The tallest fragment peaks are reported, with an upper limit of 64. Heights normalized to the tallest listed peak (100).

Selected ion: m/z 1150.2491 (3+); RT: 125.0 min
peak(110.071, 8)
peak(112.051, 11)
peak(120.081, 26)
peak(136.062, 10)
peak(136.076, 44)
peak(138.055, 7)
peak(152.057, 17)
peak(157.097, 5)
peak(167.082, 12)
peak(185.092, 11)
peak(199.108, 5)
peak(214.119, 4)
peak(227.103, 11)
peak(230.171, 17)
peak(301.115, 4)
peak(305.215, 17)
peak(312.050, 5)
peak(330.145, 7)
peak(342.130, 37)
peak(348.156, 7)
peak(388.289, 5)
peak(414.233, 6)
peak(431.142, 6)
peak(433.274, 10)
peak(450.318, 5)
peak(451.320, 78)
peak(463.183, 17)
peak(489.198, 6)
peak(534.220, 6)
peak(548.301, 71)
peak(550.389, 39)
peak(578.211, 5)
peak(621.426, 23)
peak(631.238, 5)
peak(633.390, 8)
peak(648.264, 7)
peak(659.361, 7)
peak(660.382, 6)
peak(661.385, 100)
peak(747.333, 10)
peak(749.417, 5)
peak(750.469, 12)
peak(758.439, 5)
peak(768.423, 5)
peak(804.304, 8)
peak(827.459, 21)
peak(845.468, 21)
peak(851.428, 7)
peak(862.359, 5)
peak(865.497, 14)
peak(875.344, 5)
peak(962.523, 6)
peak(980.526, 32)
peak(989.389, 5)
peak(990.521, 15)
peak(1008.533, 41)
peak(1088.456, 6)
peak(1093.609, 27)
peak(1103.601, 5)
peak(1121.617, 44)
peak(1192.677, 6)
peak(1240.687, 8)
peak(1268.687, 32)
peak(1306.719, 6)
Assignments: 661.39 [b3+], 451.32 [y1+], 548.30 [b2+], 1121.62 [b7+], 136.08 [Y immonium], 1008.53 [b6+], 550.39 [y2+], 342.13 [internal PED], 980.53 [y6+], 1268.69 [b8+], 1093.61 [y7+], 120.08 [F immonium], 621.43 [y3+], 845.47 [b5+], 827.46 [b5-H2O+], 305.22 [tag ion], 463.18 [internal DPSY], 990.52 [b6-H2O+], 865.50 [y5+], 750.47 [y4+], 167.08 [internal PS-H2O], 185.09 [internal PS], 227.10 [internal PE], 433.27 [b1+], 633.39 [a3+], 1240.69 [a8+], 348.16 [internal PSY], 330.15 [internal PSY-H2O], 648.26 [internal PSYDAN], 534.22 [internal PSYDA], 1192.68 [y8+], 431.14 [internal DDEA], 489.20 [internal FPED], 1306.72 [y9+], 1103.60 [b7-H2O+], 199.11 [internal PE-CO], 758.44 [b4+], 157.10 [internal PS-CO], 214.12 [internal NV], 301.12 [internal DAN]
Best match: [+304.2071]-QDLPSYLFPEDPSYDANVIDDEAVK[+304.2071] - 99%
Mods: a TMTpro tag on the N-terminus and a TMTpro tag on K25; Elemental formula: C143[13C]14H236N30[15N]4O52; Monoisotopic mass: 3447.7219 Da; Precursor mass error: +1.0 ppm; Share of listed intensity explained: 83%; Bond coverage: 17 of 24; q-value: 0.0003; Protein's organism: Homo sapiens; Measured neutral mass: 3447.725 Da; Residues whose order the peaks leave open: P9-A16

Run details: Taxon: Homo sapiens. Proteolysis: trypsin. Instrument: Orbitrap Exploris 480; fragmentation: HCD.